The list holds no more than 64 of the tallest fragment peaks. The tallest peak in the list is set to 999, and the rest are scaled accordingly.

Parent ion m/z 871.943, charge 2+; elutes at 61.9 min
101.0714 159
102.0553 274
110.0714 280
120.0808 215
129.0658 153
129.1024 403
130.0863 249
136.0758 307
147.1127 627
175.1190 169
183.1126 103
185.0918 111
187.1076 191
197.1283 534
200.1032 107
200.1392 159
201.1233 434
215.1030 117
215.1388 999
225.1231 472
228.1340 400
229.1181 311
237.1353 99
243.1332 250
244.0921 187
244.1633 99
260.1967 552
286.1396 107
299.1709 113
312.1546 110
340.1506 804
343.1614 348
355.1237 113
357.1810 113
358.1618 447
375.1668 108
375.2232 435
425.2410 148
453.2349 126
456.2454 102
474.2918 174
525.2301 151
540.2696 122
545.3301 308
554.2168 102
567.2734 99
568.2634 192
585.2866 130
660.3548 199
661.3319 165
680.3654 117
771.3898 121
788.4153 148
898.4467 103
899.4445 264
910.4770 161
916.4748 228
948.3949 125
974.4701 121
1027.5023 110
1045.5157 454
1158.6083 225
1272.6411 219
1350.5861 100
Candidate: EIDLNLEQQDAVDIK (0.99)
Calculated mass: 1741.8734 Da
Intensity explained: 73%
Backbone bonds with an ion: 13 of 14
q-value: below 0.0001
Ion assignments: 101.0714 Imm-Q, 102.0553 a1, 129.1024 y1-18, 130.0863 y1-17, 147.1127 y1, 187.1076 internal-VD-28, 200.1392 internal-LN-28, 201.1233 internal-ID-28, 215.1030 internal-VD, 215.1388 a2, 225.1231 b2-18, 228.1340 internal-LN, 229.1181 internal-ID, 243.1332 b2, 244.0921 internal-QD, 260.1967 y2, 286.1396 internal-DAV, 340.1506 b3-18, 343.1614 internal-DLN, 358.1618 b3, 375.2232 y3, 453.2349 b4-18, 456.2454 internal-IDLN, 474.2918 y4, 545.3301 y5, 567.2734 b5-18, 568.2634 b5-17, 585.2866 b5, 660.3548 y6, 680.3654 b6-18, 771.3898 y7-17, 788.4153 y7, 899.4445 y8-17, 916.4748 y8, 1027.5023 y9-18, 1045.5157 y9, 1158.6083 y10, 1272.6411 y11

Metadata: The sample originates from Drosophila melanogaster. Cleaved with trypsin. The peptide ions were fragmented by HCD; the mass spectrometer was Q Exactive.